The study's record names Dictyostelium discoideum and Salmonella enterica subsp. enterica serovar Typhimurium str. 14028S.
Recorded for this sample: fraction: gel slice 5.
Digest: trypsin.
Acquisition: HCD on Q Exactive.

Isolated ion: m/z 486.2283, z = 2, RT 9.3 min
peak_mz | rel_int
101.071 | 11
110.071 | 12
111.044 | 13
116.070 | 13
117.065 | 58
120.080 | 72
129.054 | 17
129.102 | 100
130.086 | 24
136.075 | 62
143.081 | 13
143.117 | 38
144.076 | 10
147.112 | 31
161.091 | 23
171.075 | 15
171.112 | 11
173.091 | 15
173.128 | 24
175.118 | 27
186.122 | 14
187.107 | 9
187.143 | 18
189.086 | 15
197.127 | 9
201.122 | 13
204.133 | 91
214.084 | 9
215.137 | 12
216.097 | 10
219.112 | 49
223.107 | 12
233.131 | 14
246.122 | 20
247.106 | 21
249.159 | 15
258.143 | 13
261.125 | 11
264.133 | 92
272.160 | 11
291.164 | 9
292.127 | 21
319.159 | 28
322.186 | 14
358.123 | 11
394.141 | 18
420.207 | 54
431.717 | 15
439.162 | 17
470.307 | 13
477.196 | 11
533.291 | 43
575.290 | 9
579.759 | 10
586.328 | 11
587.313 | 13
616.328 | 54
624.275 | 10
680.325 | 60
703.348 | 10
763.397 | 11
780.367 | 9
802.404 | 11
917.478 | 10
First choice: [Carbamidomethyl]-SFM[Oxidation]ITDGK [0.70]; else something else [0.30]
Observed mass: 970.442 Da
Interpreted peaks:
117.065  a1
120.080  imm. F
129.102  y1-18
130.086  y1-17
147.112  y1
186.122  y2-18
187.107  y2-17
187.143  internal IT-28
197.127  internal IT-18
204.133  y2
215.137  internal IT
233.131  internal M[Oxidation]I-28
258.143  y5-18^2+
261.125  internal M[Oxidation]I
264.133  a2
292.127  b2
319.159  y3
420.207  y4
439.162  b3
477.196  internal M[Oxidation]ITD
533.291  y5
616.328  y6-64
680.325  y6
763.397  y7-64